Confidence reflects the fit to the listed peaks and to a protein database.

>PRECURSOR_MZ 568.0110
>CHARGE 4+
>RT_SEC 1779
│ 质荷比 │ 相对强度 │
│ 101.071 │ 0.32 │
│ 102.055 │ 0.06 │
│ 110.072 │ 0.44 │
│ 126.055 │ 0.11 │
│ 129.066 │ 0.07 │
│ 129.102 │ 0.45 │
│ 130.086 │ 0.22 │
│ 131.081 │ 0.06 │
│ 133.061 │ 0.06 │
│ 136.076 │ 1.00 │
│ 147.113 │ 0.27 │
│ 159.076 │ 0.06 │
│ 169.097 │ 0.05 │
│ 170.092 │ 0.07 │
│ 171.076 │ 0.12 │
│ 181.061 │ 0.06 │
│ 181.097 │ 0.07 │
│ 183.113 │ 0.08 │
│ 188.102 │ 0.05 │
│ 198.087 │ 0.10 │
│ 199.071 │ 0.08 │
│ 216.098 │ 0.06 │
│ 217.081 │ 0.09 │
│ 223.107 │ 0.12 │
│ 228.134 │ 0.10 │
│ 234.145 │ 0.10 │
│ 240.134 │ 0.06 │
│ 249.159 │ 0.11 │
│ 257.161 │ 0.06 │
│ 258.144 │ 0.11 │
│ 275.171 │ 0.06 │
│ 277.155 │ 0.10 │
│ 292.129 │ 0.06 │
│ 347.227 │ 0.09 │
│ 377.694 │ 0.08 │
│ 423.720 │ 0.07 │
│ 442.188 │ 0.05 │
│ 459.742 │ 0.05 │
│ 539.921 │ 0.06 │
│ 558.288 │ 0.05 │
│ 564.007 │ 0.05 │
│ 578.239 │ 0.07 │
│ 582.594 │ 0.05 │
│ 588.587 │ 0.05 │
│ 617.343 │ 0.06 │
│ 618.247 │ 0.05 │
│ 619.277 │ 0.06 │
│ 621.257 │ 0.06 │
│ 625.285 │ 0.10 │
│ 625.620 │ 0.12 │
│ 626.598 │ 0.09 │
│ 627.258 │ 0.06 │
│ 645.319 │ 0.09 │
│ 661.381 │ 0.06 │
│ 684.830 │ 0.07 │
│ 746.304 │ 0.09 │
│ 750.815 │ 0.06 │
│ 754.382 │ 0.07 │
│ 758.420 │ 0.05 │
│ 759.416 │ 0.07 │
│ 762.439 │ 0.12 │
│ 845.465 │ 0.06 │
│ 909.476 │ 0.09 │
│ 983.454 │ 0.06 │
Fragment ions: {"y1 +K": 147.113, "y2 +Q": 275.171, "y6": 754.382, "y6^2": 377.694, "y8 +ND": 983.454, "y12^2": 684.830, "b2 +QS": 216.098, "y1-H2O": 129.102, "y1-NH3": 130.086, "y2-H2O": 257.161, "y2-NH3": 258.144, "b2-H2O": 198.087, "b2-NH3": 199.071, "b5-H2O": 618.247, "b6-H2O": 746.304, "b7-H2O^2": 442.188, "b10-H2O^2": 578.239, "a1": 101.071, "a2": 188.102, "int. SA-CO": 131.081, "int. SA": 159.076, "int. NI": 228.134, "int. YQ": 292.129, "immonium E": 102.055, "immonium H": 110.072, "immonium Y": 136.076}
Peptide: QSYQEQHSANINDHENVQK, strong
Chemical formula: C93H141N31O36
Error: -0.3 ppm
Matched intensity: 59%
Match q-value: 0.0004
Measured neutral mass: 2268.015 Da
Residues the ladder does not order: Q1-S2, Y3-H7, S8-I11, N12-D13, H14-V17

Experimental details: Sample source (organism): Drosophila melanogaster. Proteins were cut into peptides with trypsin. Spectra were recorded on Q Exactive using HCD fragmentation.